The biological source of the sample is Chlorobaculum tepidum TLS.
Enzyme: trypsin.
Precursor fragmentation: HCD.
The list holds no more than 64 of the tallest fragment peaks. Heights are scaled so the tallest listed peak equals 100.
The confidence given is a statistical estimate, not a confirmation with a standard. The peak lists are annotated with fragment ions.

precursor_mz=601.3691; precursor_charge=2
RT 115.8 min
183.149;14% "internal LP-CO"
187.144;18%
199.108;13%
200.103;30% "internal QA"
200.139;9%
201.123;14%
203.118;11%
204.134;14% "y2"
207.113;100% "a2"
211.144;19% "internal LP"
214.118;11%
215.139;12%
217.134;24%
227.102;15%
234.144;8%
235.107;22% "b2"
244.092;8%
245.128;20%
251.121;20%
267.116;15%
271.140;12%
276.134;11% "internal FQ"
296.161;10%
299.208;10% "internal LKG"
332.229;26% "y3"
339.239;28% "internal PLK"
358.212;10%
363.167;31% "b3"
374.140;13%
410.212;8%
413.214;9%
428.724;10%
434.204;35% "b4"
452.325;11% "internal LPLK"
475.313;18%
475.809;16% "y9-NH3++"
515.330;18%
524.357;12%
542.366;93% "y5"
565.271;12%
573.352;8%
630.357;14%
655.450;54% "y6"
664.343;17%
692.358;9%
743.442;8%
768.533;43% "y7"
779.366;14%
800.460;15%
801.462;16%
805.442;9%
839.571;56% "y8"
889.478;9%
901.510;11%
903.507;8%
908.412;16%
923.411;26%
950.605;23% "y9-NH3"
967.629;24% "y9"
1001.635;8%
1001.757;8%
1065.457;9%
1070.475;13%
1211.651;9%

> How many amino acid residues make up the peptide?
Length: 11 residues.

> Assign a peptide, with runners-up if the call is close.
{"SFQAILPLKGK": "firm"}

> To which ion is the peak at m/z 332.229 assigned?
The ion at m/z 332.229 is y3, corresponding to the last 3 residues (KGK), charge 1+.

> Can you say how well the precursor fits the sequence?
We calculate m/z 601.3688, so the error is +0.5 ppm.

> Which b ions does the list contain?
b2, b3 and b4.

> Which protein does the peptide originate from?
DNA gyrase subunit B (gyrB, Q8KAA3), residues 447 to 457.